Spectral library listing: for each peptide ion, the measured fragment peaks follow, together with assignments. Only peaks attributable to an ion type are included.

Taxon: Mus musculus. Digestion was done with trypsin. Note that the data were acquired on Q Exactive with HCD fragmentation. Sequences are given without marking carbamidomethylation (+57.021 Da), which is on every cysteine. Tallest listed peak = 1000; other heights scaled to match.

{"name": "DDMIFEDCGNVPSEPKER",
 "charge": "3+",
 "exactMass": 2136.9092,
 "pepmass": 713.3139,
 "peak_list": [[175.119, 59, "y1"], [203.066, 24, "a2"], [231.061, 202, "b2"], [332.102, 46, "CGN internal"], [334.107, 59, "a3"], [344.091, 31, "b3-H2O"], [362.102, 334, "b3"], [421.721, 46, "y7++"], [447.129, 51, "DCGN internal"], [529.309, 283, "y4"], [636.801, 62, "y11++"], [694.317, 33, "y12++"], [745.385, 49, "y6"], [758.843, 41, "y13++"], [832.370, 302, "y14++"], [842.434, 1000, "y7"], [888.907, 34, "y15++"], [941.504, 61, "y8"], [1112.563, 52, "y10"]]}
Est. probability: 99%

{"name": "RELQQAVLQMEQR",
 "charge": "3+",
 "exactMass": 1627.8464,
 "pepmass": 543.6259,
 "peak_list": [[175.119, 213, "y1"], [242.150, 95, "LQ internal"], [264.153, 161, "b4++"], [286.151, 141, "b2"], [303.178, 312, "y2"], [328.181, 347, "b5++"], [337.156, 90, "y5-H2O++"], [363.699, 231, "b6++"], [399.237, 188, "b3"], [432.219, 181, "y3"], [527.295, 430, "b4"], [563.262, 475, "y4"], [627.358, 89, "a5"], [655.352, 632, "b5"], [673.309, 118, "y5-H2O"], [674.297, 213, "y5-NH3"], [691.319, 632, "y5"], [698.396, 286, "a6"], [726.389, 789, "b6"], [797.463, 263, "a7"], [804.405, 1000, "y6"], [808.433, 45, "b7-NH3"], [825.458, 508, "b7"], [903.475, 323, "y7"], [974.510, 76, "y8"]]}
Est. probability: 99%